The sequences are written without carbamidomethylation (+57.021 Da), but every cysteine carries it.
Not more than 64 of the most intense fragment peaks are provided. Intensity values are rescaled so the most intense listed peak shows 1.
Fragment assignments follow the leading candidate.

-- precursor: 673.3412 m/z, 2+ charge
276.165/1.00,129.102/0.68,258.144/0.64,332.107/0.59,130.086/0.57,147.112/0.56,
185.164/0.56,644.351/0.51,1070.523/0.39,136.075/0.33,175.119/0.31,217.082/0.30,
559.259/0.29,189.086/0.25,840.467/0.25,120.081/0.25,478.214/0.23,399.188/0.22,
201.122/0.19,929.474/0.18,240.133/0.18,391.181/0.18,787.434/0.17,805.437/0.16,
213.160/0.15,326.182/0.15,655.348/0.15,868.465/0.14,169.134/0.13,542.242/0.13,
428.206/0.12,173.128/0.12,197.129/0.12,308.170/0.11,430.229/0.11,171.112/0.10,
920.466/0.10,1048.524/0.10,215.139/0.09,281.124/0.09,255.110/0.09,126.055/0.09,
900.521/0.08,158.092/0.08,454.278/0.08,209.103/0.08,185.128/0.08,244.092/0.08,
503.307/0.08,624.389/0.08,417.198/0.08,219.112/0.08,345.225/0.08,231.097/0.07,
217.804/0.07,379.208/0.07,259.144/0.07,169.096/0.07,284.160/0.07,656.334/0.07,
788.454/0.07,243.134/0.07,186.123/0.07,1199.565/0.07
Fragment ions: {"y1 +K": 147.112, "y3 +DE": 391.181, "y4 +S": 478.214, "y9": 1048.524, "b4": 559.259, "b7 +IPV": 868.465, "b9 +SD": 1070.523, "b10 +E": 1199.565, "y1-H2O": 129.102, "y1-NH3": 130.086, "y2-H2O": 258.144, "b2-NH3": 281.124, "a7": 840.467, "internal PVS": 284.160, "internal SDE": 332.107, "internal PVSD": 399.188, "F immonium": 120.081}
Call: [Delta:H(2)C(2)]-DRFNIPVSDEK
How sure: 80%

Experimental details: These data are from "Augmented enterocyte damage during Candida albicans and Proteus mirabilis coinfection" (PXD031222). Organisms in this study: Candida albicans and Proteus mirabilis HI4320. Experimental condition: strain: HI4320; medium: KBM cell culture medium; treatment: none (unconditioned medium); time: 5 h. Peptides were produced with trypsin as the protease. Instrument = Q Exactive HF.